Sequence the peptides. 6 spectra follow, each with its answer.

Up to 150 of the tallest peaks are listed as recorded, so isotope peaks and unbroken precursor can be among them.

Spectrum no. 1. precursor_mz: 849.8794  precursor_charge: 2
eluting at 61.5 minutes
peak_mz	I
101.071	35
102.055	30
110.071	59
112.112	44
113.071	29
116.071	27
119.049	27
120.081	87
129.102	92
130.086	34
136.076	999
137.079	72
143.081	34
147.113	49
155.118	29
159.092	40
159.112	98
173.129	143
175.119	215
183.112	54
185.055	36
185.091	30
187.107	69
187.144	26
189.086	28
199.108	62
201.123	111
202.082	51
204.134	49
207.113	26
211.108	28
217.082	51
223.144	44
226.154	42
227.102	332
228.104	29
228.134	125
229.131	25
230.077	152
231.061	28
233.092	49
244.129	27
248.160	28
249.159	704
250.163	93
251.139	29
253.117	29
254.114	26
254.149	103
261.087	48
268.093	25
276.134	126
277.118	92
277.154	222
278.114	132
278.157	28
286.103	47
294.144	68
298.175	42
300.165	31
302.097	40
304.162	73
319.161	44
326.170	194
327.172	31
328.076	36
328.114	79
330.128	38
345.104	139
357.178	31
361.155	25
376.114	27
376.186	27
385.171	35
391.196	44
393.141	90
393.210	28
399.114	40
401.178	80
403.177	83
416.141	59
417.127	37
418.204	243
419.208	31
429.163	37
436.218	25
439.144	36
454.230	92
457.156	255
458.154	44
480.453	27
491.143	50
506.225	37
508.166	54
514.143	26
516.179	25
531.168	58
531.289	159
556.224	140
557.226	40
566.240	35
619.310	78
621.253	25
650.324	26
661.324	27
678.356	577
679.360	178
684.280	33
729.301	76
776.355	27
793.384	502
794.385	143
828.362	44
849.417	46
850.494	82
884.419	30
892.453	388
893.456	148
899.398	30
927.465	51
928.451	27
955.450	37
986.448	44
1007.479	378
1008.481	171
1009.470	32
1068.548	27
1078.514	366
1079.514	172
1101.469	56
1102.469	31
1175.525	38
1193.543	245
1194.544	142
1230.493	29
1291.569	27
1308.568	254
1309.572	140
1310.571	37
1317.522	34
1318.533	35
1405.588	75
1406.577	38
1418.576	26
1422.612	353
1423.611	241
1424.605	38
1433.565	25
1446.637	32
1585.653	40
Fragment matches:
- 136.076: immonium Y
- 249.159: a2
- 678.356: y5
- 793.384: y6
- 892.453: y7
- 1007.479: y8
- 1078.514: y9
- 1422.612: y12
- 1308.568: y11
- 1193.543: y10
- 418.204: y3
- 1423.611: y12 iso1
- 277.154: b2
- 175.119: y1
- 679.360: y5 iso1
- 1079.514: y9 iso1
- 1008.481: y8 iso1
- 531.289: y4
- 230.077: int ND
- 893.456: y7 iso1
- 794.385: y6 iso1
- 1194.544: y10 iso1
- 1309.572: y11 iso1
- 345.104: int NDD
- 278.114: int YN
- 228.134: int IN
- 250.163: a2 iso1
- 393.141: int YND
- 120.081: immonium F
- 401.178: y3-NH3
- 1405.588: y12-NH3
- 304.162: y2
- 137.079: immonium Y iso1
- 416.141: int NDDA
- 508.166: int YNDD
- 202.082: int ND-CO
- 391.196: b3
- 302.097: int DDA
- 330.128: int DVD
- 1424.605: y12 iso2
- 1175.525: y10-H2O
- 417.127: int DDAD
- 506.225: b4
- 1310.571: y11 iso2
- 357.178: int INE
- 419.208: y3 iso1
- 102.055: immonium E
- 231.061: int DD
- 278.157: b2 iso1
- 661.324: y5-NH3
- 776.355: y6-NH3
- 376.186: int DFI
- 621.253: b5
Leading candidate: IYNDDADVDFINER (confidence 0.90)
Mods: none
Formula: C73H107N19O28
From protein: Pre-mRNA-splicing factor Syf2 (Syf2, Q9V5Q4)
Neutral mass: 1697.744 Da
Residues the ladder does not order: I1-Y2

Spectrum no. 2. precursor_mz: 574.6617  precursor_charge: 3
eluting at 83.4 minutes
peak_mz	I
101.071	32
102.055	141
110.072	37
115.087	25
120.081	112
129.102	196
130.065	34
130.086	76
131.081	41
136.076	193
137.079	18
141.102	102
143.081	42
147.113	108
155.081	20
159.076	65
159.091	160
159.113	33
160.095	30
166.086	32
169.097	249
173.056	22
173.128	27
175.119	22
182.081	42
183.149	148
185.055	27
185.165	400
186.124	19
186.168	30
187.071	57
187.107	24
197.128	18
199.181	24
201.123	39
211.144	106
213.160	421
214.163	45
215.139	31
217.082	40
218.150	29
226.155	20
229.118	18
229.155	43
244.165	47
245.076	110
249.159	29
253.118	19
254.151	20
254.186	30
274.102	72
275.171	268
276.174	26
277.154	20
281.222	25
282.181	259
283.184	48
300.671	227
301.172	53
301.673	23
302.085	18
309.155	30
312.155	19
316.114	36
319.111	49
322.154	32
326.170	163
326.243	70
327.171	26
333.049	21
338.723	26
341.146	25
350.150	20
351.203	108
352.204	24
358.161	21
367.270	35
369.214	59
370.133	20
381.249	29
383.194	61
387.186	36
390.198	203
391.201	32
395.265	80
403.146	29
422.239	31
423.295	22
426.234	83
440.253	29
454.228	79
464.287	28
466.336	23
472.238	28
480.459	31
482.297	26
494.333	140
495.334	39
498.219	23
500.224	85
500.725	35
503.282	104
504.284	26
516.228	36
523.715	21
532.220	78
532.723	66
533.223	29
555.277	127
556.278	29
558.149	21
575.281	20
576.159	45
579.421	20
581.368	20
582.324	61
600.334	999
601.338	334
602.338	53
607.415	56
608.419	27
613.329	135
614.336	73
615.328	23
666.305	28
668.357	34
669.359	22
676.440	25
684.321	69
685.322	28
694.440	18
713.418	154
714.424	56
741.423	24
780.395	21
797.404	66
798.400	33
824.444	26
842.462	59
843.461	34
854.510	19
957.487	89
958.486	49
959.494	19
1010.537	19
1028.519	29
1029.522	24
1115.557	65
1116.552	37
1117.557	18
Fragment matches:
- 600.334: y6
- 213.160: b2
- 185.165: a2
- 601.338: y6 iso1
- 275.171: y3
- 282.181: int LPA
- 169.097: int PA
- 300.671: y6 2+
- 390.198: y4
- 129.102: y1-H2O
- 326.170: int PLD
- 713.418: y7
- 183.149: int LP-CO
- 102.055: immonium E
- 494.333: b5
- 555.277: int PALSAD
- 245.076: int DE
- 147.113: y1
- 211.144: int LP
- 503.282: y5
- 141.102: int PA-CO
- 957.487: y9
- 395.265: int LPAL
- 454.228: int PLDGA
- 130.086: y1-NH3
- 274.102: int SAD
- 326.243: b3
- 1115.557: y11
- 159.076: int SA
- 582.324: y6-H2O
- 383.194: int PLDG
- 369.214: int PALS
- 842.462: y8
- 187.071: int AD
- 607.415: b6
- 714.424: y7 iso1
- 602.338: y6 iso2
- 301.172: y6 2+ iso1
- 958.486: y9 iso1
- 283.184: int LPA iso1
- 214.163: b2 iso1
- 131.081: int SA-CO
- 217.082: int DE-CO
- 495.334: b5 iso1
- 201.123: y2-NH3
- 1116.552: y11 iso1
- 316.114: int ADE
- 387.186: int LSAD
- 843.461: y8 iso1
- 391.201: y4 iso1
- 186.168: a2 iso1
- 218.150: y2
- 381.249: int VLPA
- 403.146: int SADE
- 1028.519: y10
- 440.253: int PALSA
- 556.278: int PALSAD iso1
- 608.419: b6 iso1
- 504.284: y5 iso1
- 276.174: y3 iso1
- 327.171: int PLD iso1
- 824.444: y8-H2O
- 676.440: b7-H2O
- 1029.522: y10 iso1
- 466.336: a5
- 301.673: y6 2+ iso2
- 423.295: b4
- 173.056: int DG
- 358.161: int DEL
- 579.421: a6
- 959.494: y9 iso2
- 1117.557: y11 iso2
- 229.118: int LD
Leading candidate: LVLPALSADELPLDGAK (confidence 0.99)
Mods: none
Formula: C78H132N18O25
From protein: FI23980p1 (Gpkow, Q9VES0)
Neutral mass: 1720.963 Da
Residues the ladder does not order: L1-V2

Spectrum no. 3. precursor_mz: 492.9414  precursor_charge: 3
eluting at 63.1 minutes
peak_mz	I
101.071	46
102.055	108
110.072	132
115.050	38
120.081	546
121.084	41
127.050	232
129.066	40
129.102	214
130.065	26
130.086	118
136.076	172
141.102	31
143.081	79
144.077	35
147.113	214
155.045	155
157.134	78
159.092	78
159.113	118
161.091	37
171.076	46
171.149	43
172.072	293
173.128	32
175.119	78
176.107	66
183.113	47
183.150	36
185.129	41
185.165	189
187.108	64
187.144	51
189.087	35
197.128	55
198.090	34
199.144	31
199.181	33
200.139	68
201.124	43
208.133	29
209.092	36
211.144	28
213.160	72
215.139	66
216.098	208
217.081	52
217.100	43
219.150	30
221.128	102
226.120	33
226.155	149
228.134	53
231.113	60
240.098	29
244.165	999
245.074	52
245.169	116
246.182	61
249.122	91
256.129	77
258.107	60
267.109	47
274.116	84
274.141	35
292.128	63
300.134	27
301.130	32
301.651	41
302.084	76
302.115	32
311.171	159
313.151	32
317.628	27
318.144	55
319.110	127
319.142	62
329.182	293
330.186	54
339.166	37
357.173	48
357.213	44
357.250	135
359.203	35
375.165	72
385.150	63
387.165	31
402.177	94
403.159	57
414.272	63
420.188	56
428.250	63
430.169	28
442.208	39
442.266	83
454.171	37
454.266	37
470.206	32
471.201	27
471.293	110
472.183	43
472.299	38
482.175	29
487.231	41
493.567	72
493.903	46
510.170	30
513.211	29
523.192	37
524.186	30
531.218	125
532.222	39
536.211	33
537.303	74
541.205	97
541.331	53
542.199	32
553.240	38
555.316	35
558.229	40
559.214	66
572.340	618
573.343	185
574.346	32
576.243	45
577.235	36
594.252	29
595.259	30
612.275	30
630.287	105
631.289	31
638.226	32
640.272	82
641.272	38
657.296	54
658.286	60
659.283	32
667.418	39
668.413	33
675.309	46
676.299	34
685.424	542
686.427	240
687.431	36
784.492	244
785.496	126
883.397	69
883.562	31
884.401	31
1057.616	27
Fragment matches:
- 244.165: y2
- 572.340: y5
- 120.081: immonium F
- 685.424: y6
- 329.182: int ITN
- 172.072: b2
- 784.492: y7
- 686.427: y6 iso1
- 129.102: y1-H2O
- 147.113: y1
- 216.098: int TN
- 185.165: int VI-CO
- 573.343: y5 iso1
- 311.171: int ITN-H2O
- 155.045: b2-NH3
- 226.155: y2-H2O
- 357.250: y3
- 785.496: y7 iso1
- 159.113: int SV-CO
- 130.086: y1-NH3
- 245.169: y2 iso1
- 471.293: y4
- 221.128: int FT-CO
- 402.177: b4-H2O
- 249.122: int FT
- 442.266: int ITNL
- 256.129: int SSV-H2O
- 213.160: int VI
- 200.139: int NL-CO
- 215.139: int IT
- 187.108: int SV
- 428.250: int VITN
- 319.142: b3
- 231.113: int FT-H2O
- 403.159: b4-NH3
- 420.188: b4
- 197.128: int IT-H2O
- 330.186: int ITN iso1
- 228.134: int NL
- 187.144: int IT-CO
- 675.309: b7-H2O
- 171.076: int TS-H2O
- 576.243: b6-H2O
- 217.100: int TN iso1
- 171.149: int VV-CO
- 121.084: immonium F iso1
- 667.418: y6-H2O
- 472.299: y4 iso1
- 454.266: y4-NH3
- 161.091: int TS-CO
- 687.431: y6 iso2
- 183.150: int LP-CO
- 144.077: a2
- 274.141: int SSV
- 555.316: y5-NH3
- 189.087: int TS
- 676.299: b7-NH3
- 301.130: b3-H2O
- 302.115: b3-NH3
- 574.346: y5 iso2
- 199.144: int VV
- 883.562: y8
- 594.252: b6
- 211.144: int LP
- 1057.616: y10
Leading candidate: GNFTSSVVITNLPK (confidence 0.99)
Mods: none
Formula: C66H109N17O21
From protein: GH03795p (Dmel\CG18178, Q9VT38)
Neutral mass: 1475.802 Da
Residues the ladder does not order: G1-N2

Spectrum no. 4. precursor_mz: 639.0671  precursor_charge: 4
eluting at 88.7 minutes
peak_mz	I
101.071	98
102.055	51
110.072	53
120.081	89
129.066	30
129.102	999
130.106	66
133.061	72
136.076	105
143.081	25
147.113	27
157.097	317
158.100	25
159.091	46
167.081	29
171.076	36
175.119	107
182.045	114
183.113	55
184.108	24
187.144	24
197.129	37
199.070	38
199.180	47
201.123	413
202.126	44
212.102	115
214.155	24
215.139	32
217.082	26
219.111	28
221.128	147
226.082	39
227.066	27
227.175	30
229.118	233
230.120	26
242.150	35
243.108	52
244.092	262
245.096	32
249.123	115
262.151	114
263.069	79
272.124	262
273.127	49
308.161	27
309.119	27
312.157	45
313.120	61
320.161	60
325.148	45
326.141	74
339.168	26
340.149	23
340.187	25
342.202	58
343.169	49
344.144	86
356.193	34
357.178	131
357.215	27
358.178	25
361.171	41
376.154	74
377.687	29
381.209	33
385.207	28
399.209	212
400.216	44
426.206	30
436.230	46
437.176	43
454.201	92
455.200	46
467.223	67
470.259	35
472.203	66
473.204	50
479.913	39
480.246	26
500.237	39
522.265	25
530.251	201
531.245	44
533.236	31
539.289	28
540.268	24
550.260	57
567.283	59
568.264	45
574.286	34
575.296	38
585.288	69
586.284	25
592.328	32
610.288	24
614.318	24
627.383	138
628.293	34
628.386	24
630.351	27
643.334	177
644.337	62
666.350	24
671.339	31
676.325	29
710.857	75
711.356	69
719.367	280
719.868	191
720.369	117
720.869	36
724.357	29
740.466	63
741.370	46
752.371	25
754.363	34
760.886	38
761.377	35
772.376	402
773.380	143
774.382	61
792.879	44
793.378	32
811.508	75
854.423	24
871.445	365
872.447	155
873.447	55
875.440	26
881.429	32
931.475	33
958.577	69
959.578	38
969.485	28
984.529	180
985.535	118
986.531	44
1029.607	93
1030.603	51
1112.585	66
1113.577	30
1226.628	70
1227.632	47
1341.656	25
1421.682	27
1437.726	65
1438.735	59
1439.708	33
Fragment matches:
- 129.102: a2
- 201.123: int DL-CO
- 772.376: y6
- 871.445: y7
- 157.097: b2
- 719.367: y12 2+
- 272.124: b3
- 244.092: int DQ
- 229.118: int DL
- 399.209: y3
- 530.251: y4
- 719.868: y12 2+ iso1
- 984.529: y8
- 643.334: y5
- 872.447: y7 iso1
- 773.380: y6 iso1
- 357.178: int LDQ
- 985.535: y8 iso1
- 720.369: y12 2+ iso2
- 212.102: int PN
- 262.151: y2
- 175.119: y1
- 101.071: immonium Q
- 454.201: int PNNQ
- 344.144: int DLD
- 263.069: int DM[Oxidation]
- 710.857: y12-NH3 2+
- 376.154: int LDM[Oxidation]
- 1226.628: y10
- 711.356: y12-NH3 2+ iso1
- 130.106: a2 iso1
- 1112.585: y9
- 472.203: int DLDQ
- 1437.726: y12
- 644.337: y5 iso1
- 774.382: y6 iso2
- 1438.735: y12 iso1
- 342.202: int LLD
- 873.447: y7 iso2
- 110.072: immonium H
- 243.108: int NQ
- 102.055: immonium E
- 473.204: int LDM[Oxidation]P
- 273.127: b3 iso1
- 199.180: int LL-CO
- 1227.632: y10 iso1
- 455.200: int PNNQ iso1
- 741.370: b7
- 436.230: y7 2+
- 202.126: int DL-CO iso1
- 792.879: y13 2+
- 400.216: y3 iso1
- 986.531: y8 iso2
- 500.237: b5
- 479.913: y12 3+
- 760.886: y13-CH4SO 2+
- 720.869: y12 2+ iso3
- 470.259: int LDQL
- 242.150: int QL
- 761.377: y19 3+
- 628.293: b6
- 754.363: y6-H2O
- 356.193: int NQL
- 245.096: int M[Oxidation]P
- 793.378: y13 2+ iso1
- 227.175: int LL
- 377.687: y6-H2O 2+
- 724.357: b7-NH3
- 385.207: b4
- 969.485: b9
- 357.215: a4
- 230.120: int DL iso1
- 480.246: y12 3+ iso1
- 358.178: int LDQ iso1
- 158.100: b2 iso1
- 854.423: y7-NH3
- 184.108: int PN-CO
- 610.288: b6-H2O
- 214.155: int QL-CO
Leading candidate: GVDLDQLLDM[Oxidation]PNNQLVELMHSR (confidence 0.99)
Mods: oxidation on M10
Formula: C107H177N31O37S2
From protein: 40S ribosomal protein S15 (RpS15, Q7JZW2)
Neutral mass: 2552.239 Da
Residues the ladder does not order: G1-V2, L8-D9, P11-N12

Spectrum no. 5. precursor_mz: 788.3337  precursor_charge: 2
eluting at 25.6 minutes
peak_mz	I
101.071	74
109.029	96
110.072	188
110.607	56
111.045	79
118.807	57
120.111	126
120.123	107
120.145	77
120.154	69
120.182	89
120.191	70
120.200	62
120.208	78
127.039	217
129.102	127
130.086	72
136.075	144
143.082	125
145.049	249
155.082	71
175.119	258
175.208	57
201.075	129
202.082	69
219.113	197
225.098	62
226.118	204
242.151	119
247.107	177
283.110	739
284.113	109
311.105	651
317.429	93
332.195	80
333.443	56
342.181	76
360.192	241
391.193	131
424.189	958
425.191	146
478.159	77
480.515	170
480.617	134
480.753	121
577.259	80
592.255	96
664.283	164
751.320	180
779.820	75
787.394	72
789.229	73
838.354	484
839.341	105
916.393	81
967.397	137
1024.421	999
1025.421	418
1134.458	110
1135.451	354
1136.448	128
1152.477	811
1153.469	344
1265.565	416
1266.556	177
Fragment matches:
- 1024.421: y10
- 424.189: b3
- 1152.477: y11
- 283.110: a2
- 311.105: b2
- 838.354: y8
- 1025.421: y10 iso1
- 1265.565: y12
- 1135.451: y11-NH3
- 175.119: y1
- 360.192: b3-CH4SO
- 751.320: y7
- 247.107: b2-CH4SO
- 664.283: y6
- 425.191: b3 iso1
- 136.075: immonium Y
- 967.397: y9
- 391.193: y3
- 1136.448: y11-NH3 iso1
- 242.151: int IQ
- 1134.458: y11-H2O
- 284.113: a2 iso1
- 577.259: y5
- 779.820: prec-NH3 2+
- 101.071: immonium Q
Leading candidate: M[Oxidation]YIQGESSSGESER (confidence 0.99)
Mods: oxidation on M1
Formula: C62H98N18O28S
Neutral mass: 1574.653 Da
Residues the ladder does not order: M1-Y2, G10-E11, S12-E13

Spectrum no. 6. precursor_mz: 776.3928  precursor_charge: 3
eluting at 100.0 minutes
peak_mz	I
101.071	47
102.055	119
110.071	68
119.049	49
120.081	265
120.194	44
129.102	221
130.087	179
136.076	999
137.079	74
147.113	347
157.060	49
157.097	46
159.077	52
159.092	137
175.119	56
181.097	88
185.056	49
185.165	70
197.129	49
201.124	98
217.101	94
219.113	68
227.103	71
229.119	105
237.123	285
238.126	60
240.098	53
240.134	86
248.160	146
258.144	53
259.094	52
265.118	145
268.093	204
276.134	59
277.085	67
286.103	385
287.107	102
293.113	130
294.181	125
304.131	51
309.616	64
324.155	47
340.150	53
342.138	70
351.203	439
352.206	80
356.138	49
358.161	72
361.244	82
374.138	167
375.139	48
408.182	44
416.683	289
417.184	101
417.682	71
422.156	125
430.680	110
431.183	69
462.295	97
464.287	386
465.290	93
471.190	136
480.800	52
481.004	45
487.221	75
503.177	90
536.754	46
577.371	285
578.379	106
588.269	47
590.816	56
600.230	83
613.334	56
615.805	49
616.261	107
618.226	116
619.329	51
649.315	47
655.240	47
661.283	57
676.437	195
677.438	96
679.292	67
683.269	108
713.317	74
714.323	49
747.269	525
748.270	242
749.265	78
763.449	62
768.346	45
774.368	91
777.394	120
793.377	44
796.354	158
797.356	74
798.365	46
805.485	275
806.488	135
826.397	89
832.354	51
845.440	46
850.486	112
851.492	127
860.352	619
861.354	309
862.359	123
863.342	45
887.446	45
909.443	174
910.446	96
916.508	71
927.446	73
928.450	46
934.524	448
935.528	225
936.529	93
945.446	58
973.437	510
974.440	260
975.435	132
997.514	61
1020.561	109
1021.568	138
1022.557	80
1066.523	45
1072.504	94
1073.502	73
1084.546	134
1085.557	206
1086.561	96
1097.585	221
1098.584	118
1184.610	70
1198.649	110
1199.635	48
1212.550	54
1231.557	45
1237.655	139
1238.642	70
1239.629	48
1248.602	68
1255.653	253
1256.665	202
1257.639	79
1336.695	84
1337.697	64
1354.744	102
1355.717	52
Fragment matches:
- 136.076: immonium Y
- 860.352: b7
- 747.269: b6
- 973.437: b8
- 934.524: y8
- 351.203: y3
- 464.287: y4
- 147.113: y1
- 861.354: b7 iso1
- 237.123: int TY-CO
- 577.371: y5
- 805.485: y7
- 120.081: immonium F
- 974.440: b8 iso1
- 1255.653: y11
- 748.270: b6 iso1
- 935.528: y8 iso1
- 1097.585: y9
- 129.102: y1-H2O
- 1256.665: y11 iso1
- 676.437: y6
- 130.087: y1-NH3
- 909.443: b8-CH4SO
- 374.138: int PEM[Oxidation]
- 796.354: b7-CH4SO
- 265.118: int TY
- 1237.655: y11-H2O
- 471.190: b4
- 806.488: y7 iso1
- 975.435: b8 iso2
- 293.113: int YE
- 294.181: y2
- 422.156: int YEE
- 862.359: b7 iso2
- 102.055: immonium E
- 1098.584: y9 iso1
- 618.226: b5
- 683.269: b6-CH4SO
- 616.261: int PEM[Oxidation]EI
- 578.379: y5 iso1
- 229.119: int EV
- 201.124: int EV-CO
- 677.438: y6 iso1
- 910.446: b8-CH4SO iso1
- 1072.504: b9
- 217.101: a2
- 936.529: y8 iso2
- 465.290: y4 iso1
- 503.177: int PEM[Oxidation]E
- 181.097: b2-CH4SO
- 240.134: int VGT-H2O
- 600.230: int PPEM[Oxidation]E
- 352.206: y3 iso1
- 797.356: b7-CH4SO iso1
- 137.079: immonium Y iso1
- 713.317: int PPEM[Oxidation]EI
- 1073.502: b9 iso1
- 358.161: int EEV
- 916.508: y8-H2O
- 227.103: int PE
- 1238.642: y11-NH3
- 277.085: int EM[Oxidation]
- 238.126: int TY-CO iso1
- 945.446: a8
- 590.816: y10-H2O 2+
- 340.150: int EEV-H2O
- 258.144: int VGT
- 259.094: int EE
- 159.077: int GT
- 619.329: y11-H2O 2+
- 832.354: a7
- 714.323: int PPEM[Oxidation]EI iso1
- 375.139: int PEM[Oxidation] iso1
- 324.155: int PPE
- 157.097: int VG
- 798.365: b7-CH4SO iso2
Leading candidate: M[Oxidation]PPEM[Oxidation]EIIVGTYEEVLLGFK (confidence 0.99)
Mods: oxidation on M1 and oxidation on M5
Formula: C106H167N21O33S2
Neutral mass: 2326.157 Da
Residues the ladder does not order: M1-E4, G10-T11

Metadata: The sample is from Drosophila melanogaster. The peptides result from digestion with trypsin. Mass spectrometer Q Exactive, fragmentation HCD.